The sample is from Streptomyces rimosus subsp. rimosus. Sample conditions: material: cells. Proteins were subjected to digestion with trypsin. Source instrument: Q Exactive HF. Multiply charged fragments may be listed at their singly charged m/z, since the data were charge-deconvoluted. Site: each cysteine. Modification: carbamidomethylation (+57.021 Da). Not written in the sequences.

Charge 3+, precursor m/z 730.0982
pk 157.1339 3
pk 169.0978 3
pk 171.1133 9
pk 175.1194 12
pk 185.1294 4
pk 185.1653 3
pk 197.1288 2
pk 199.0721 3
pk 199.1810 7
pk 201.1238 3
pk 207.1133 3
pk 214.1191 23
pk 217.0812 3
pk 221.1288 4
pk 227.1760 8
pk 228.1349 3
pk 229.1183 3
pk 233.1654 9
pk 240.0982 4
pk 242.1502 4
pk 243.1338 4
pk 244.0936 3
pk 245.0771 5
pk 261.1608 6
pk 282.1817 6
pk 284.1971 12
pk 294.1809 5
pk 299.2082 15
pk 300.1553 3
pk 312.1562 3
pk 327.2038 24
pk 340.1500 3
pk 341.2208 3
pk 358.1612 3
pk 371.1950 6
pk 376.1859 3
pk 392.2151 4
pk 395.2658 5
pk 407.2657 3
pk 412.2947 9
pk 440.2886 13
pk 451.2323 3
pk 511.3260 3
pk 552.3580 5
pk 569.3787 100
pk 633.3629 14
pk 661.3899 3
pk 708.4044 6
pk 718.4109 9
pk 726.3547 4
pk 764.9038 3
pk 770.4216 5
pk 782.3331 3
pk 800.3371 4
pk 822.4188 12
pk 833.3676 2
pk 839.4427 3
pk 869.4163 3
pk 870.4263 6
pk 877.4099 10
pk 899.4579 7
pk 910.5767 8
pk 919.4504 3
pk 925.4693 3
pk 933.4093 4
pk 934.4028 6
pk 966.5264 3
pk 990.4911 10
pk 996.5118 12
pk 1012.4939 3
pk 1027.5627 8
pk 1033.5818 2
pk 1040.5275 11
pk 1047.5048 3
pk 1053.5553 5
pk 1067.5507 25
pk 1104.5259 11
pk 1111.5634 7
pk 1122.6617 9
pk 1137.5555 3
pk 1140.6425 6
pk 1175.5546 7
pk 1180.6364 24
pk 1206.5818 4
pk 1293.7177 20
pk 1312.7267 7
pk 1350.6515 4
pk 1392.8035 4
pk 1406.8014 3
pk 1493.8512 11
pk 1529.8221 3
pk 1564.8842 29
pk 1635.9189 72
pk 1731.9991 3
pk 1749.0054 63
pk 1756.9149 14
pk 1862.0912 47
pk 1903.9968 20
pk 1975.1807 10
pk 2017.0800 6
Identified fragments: 175.1194 = y1+ +R, 569.3787 = y5+, 910.5767 = y8+ +ILD, 1122.6617 = y10+ +PD, 1392.8035 = y12+ +NR, 1493.8512 = y13+ +T, 1564.8842 = y14+ +A, 1635.9189 = y15+ +A, 1749.0054 = y16+ +I, 1862.0912 = y17+ +L, 1975.1807 = y18+ +I, 214.1191 = b3+ +GGV, 327.2038 = b4+ +I, 440.2886 = b5+ +L, 552.3580 = y5-NH3+, 299.2082 = a4+, 412.2947 = a5+, 157.1339 = int. IA-CO, 169.0978 = int. PA, 185.1294 = int. IA, 199.1810 = int. IL-CO, 201.1238 = int. DI-CO, 227.1760 = int. IL, 229.1183 = int. DI, 282.1817 = int. PAL, 395.2658 = int. PALL
Putative peptide: GGVILIAATNRPDILDPALLR
Posterior probability: 99%
Modified residues: none
Molecular formula: C98H170N28O28
Calculated mass: 2187.2739 Da
Precursor mass error: -0.5 ppm
Cleavages seen: 11 of 20
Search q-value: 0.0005
Neutral mass: 2187.273 Da
Residues whose order the peaks leave open: G1-V3, N10-R11, P12-D13, I14-D16, P17-L20